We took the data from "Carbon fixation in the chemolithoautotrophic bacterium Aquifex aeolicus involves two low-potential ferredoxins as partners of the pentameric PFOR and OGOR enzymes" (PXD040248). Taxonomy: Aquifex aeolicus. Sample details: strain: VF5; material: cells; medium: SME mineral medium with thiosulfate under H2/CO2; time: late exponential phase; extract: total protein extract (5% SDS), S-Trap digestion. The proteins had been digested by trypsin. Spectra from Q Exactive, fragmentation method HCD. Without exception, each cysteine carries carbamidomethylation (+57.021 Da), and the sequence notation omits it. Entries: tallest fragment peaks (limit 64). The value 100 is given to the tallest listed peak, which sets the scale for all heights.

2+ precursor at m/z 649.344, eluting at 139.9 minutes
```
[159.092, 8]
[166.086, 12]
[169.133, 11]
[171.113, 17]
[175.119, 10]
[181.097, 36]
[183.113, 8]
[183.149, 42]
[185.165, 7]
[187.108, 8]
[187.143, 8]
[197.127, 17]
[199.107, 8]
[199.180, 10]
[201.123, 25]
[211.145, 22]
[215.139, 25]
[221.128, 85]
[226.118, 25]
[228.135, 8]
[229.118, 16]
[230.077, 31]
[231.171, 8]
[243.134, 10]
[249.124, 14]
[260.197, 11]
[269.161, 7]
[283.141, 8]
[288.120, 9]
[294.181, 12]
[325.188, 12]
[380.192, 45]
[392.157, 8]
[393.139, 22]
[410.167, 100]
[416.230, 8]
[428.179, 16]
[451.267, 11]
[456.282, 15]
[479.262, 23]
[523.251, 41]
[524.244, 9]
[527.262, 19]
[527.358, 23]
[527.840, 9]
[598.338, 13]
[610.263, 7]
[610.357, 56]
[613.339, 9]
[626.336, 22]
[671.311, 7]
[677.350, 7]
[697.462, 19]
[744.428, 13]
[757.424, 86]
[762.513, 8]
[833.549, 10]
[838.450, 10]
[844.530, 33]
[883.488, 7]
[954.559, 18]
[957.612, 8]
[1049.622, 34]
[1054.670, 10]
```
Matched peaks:
230.077  b2
231.171  y2
283.141  int GPQ
325.188  int PQV
380.192  int PGPQ
410.167  b4-H2O
428.179  b4
456.282  y4
479.262  int PGPQV
523.251  b5-H2O
610.357  y6
613.339  int PTIFPG
671.311  b6-NH3
757.424  y7
Proposed sequence: DNPTIFPGPQVL, 0.99
Mods: none | Elemental formula: C60H92N14O18 | Calculated monoisotopic mass: 1296.6714 Da | Intensity explained: 36% | Cleavages seen: 6 of 11 | From protein: Carbon monoxide dehydrogenase (aq_1192, O67252) | Location: 52-63 | Measured neutral mass: 1296.673 Da | Order not shown by the fragments: D1-N2, P3-T4, P7-G8, P9-Q10, V11-L12